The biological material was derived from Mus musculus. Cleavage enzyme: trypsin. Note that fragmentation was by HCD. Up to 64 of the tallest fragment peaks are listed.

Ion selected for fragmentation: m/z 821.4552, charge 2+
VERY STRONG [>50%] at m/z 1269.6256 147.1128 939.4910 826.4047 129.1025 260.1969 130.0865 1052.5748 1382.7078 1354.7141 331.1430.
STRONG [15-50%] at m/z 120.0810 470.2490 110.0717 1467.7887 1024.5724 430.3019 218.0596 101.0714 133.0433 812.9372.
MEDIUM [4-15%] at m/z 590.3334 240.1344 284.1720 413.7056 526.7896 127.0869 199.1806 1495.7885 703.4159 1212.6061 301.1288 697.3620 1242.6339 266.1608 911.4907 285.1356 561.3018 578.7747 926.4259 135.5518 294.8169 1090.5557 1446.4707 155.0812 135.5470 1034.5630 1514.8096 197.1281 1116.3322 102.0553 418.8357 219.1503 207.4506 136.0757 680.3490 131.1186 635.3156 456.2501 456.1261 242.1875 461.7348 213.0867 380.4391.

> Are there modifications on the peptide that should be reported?
Yes. To be listed: carbamidomethylation on C10.

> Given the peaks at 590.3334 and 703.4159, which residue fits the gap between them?
Gap of 113.0825 observed, consistent with residue mass 113.0841 for leucine or isoleucine (L/I).

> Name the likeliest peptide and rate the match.
1. NPTRVEEIIC[Carbamidomethyl]GLIK (confidence 99%)

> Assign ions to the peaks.
147.1128,y1+
260.1969,y2+
430.3019,y4+
590.3334,y5+
703.4159,y6+
697.3620,b6+
826.4047,b7+
413.7056,b7++
939.4910,b8+
470.2490,b8++
1052.5748,b9+
526.7896,b9++
1212.6061,b10+
1269.6256,b11+
635.3156,b11++
1382.7078,b12+
1495.7885,b13+
129.1025,y1-H2O+
130.0865,y1-NH3+
242.1875,y2-H2O+
461.7348,b8-NH3++
1034.5630,b9-H2O+
911.4907,a8+
1024.5724,a9+
1354.7141,a12+
1467.7887,a13+
812.9372,p-NH3++
218.0596,C[Carbamidomethyl]G internal
331.1430,IC[Carbamidomethyl]G internal
102.0553,immonium E
133.0433,immonium C(cam)

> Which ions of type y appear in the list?
y1, y2, y4, y5 and y6.

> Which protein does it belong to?
Cytosolic 5'-nucleotidase 3A (Nt5c3a, Q9D020), residues 59 to 72.

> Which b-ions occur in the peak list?
b6, b7, b8, b9, b10, b11, b12 and b13.

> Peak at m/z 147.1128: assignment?
m/z 147.1128 is assigned as y1+, that is, the last residue (K), charge 1+.